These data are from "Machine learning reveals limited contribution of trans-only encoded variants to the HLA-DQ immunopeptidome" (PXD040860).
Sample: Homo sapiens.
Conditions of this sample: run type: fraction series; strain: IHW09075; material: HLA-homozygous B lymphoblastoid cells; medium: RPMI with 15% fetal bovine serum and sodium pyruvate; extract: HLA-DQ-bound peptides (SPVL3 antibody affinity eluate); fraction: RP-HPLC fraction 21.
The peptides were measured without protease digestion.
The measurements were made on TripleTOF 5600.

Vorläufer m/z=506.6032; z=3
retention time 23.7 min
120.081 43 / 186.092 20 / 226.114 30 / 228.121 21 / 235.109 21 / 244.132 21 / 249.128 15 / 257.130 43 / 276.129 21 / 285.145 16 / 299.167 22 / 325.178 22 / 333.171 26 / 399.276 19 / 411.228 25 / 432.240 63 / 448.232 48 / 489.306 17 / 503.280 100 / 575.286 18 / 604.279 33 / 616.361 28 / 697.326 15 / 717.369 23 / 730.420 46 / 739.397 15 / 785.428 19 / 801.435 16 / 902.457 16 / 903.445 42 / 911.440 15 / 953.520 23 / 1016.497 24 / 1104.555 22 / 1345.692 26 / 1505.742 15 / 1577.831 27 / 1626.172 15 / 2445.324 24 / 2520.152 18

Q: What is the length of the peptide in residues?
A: 15 residues in total.

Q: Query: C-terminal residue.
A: A (alanine).

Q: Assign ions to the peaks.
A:
imm. F 120.081
a2 249.128
LAN internal 299.167
y3 333.171
y4 432.240
y5 503.280
b6 604.279
y6 616.361
b7 717.369
y7 730.420
y8 801.435
b9 902.457

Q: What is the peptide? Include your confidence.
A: FEAQGALANIAVDKA, 99%

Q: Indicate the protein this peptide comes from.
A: HLA class II histocompatibility antigen, DR alpha chain (HLA-DRA, P01903), residues 79 to 93.

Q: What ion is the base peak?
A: Assignment for m/z 503.280: y5, i.e. the last 5 residues (AVDKA), charge 1+.

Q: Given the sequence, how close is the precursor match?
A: A theoretical m/z of 506.6035 puts the error at -0.5 ppm.